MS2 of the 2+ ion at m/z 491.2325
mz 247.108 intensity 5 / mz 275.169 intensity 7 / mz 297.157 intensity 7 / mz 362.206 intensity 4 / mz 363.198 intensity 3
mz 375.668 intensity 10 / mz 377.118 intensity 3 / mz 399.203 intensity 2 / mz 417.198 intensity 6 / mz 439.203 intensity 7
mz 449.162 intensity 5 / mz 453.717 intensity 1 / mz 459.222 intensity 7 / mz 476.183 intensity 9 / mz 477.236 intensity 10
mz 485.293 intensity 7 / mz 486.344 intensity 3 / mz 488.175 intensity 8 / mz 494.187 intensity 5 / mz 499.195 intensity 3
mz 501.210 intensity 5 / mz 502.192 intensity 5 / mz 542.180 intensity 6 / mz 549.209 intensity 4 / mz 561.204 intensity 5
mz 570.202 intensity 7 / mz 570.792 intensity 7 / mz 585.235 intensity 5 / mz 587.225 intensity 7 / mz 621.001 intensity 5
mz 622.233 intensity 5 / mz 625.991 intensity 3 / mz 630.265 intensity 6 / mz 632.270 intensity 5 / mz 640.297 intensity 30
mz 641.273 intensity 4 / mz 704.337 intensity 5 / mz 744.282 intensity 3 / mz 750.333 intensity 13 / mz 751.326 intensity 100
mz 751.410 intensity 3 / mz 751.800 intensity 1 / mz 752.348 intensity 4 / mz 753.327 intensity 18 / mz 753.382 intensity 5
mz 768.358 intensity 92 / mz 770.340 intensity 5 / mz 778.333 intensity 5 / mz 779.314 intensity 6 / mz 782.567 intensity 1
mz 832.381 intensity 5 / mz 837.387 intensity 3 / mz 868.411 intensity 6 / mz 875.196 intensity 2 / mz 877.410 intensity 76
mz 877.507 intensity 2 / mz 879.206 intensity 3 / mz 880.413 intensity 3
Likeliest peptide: NVQYDSAGK (confident)
Monoisotopic mass: 980.4563 Da
Precursor mass error: -6.0 ppm
Explained intensity: 46%
Bond coverage: 6 of 8
Source protein: Outer membrane receptor for ferrienterochelin and colicins (SAMN05444388_108106, A0A1M5RDD6)
Position in protein: 706-714
Species: Flavobacterium johnsoniae
Neutral mass: 980.450 Da
Residues whose order the peaks leave open: N1-V2, G8-K9
Marked peaks:
m/z 275.169: y3+
m/z 362.206: y4+
m/z 459.222: y5-H2O+
m/z 477.236: y5+
m/z 640.297: y6+
m/z 750.333: y7-H2O+
m/z 751.326: y7-NH3+
m/z 768.358: y7+
m/z 778.333: b7+

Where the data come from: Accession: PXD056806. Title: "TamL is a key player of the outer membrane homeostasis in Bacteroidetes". Organism of origin: Flavobacterium johnsoniae. Recorded for this sample: medium: CYE medium. Proteolysis: trypsin. The instrument was timsTOF Pro.